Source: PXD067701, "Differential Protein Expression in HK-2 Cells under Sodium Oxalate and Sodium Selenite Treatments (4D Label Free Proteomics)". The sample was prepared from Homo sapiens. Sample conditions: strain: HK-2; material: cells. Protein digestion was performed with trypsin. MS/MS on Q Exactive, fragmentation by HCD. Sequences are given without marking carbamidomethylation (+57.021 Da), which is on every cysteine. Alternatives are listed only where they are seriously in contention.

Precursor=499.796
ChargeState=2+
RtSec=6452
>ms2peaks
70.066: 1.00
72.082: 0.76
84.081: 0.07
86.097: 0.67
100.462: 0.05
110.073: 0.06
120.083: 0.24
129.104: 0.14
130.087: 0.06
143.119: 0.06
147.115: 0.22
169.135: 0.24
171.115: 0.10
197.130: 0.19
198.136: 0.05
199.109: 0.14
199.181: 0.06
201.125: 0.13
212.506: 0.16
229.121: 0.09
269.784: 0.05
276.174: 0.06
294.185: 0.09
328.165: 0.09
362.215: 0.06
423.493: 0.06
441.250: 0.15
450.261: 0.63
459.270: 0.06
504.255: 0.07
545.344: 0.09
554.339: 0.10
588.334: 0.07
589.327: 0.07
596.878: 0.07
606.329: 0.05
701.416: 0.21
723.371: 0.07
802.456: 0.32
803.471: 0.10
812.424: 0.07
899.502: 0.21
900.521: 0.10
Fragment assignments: 147.115 y1, 294.185 y2, 441.250 y3, 554.339 y4, 701.416 y5, 802.456 y6, 899.502 y7, 450.261 y7²⁺, 197.130 b2, 129.104 y1-H2O, 130.087 y1-NH3, 276.174 y2-H2O, 169.135 a2, 171.115 int PT-CO, 199.109 int PT, 70.066 imm P, 72.082 imm V, 84.081 imm K-NH3, 86.097 imm L/I, 120.083 imm F
Best match: VPTFLFFK
Assignment confidence: confident
Mods: none
Chemical formula: C53H75N9O10
Explained intensity: 77%
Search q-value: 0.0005
From protein: Glutaredoxin-3 (GLRX3, O76003)
Location: 85-92
Taxon: Homo sapiens
Measured neutral mass: 997.577 Da
Peptide ends: one end was not made by the enzyme